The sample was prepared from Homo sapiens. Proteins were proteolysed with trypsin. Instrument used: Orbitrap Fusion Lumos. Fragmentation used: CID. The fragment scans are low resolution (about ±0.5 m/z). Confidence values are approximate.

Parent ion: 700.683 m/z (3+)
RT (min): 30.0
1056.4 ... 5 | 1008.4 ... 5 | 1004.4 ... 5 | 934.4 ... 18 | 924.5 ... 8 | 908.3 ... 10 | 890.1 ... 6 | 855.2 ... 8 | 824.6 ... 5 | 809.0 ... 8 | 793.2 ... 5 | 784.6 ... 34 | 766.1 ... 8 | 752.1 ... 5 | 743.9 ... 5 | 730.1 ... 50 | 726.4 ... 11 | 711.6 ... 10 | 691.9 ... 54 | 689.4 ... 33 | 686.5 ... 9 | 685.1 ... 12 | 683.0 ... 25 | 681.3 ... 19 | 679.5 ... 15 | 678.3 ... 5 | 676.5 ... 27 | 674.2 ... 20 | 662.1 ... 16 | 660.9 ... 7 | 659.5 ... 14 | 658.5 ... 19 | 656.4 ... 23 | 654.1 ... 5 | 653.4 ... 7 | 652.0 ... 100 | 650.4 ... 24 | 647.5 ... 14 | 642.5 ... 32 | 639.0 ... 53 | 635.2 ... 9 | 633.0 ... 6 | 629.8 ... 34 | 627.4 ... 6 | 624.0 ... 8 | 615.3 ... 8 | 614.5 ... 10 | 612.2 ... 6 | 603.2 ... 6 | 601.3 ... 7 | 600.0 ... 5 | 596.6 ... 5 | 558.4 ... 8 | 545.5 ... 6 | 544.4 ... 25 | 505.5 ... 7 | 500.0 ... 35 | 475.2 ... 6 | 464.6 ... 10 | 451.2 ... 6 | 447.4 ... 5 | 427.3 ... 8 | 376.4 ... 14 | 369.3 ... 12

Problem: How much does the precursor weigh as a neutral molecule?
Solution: 2099.027 Da. Working: subtract the proton mass 1.00728 from the m/z, then multiply by 3.

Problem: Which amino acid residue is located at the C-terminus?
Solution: The residue is lysine (K).

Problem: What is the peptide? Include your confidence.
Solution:
* [+229.1629]-RPEPSSDYDLS[+79.9663]PAK[+229.1629] - 0.99

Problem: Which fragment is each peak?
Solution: 376.4 = y1+, 447.4 = y2+, 500.0 = b7++, 544.4 = y3+, 545.5 = y3+ M+1, 612.2 = b3+, 629.8 = b9-H2O++, 639.0 = b9++, 647.5 = y10-H3PO4++, 686.5 = b10-H2O++, 711.6 = y4+, 726.4 = y5-H3PO4+, 730.1 = b11-H3PO4++, 824.6 = y5+

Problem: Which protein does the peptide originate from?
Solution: BCL-6 corepressor (BCOR, Q6W2J9), residues 1400 to 1413.

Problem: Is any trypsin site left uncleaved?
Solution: Zero missed sites.

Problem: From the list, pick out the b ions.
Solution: b3, b7 and b9.

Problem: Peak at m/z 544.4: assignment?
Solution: mz=544.4; ion=y3+; description=the last 3 residues (PAK), charge 1+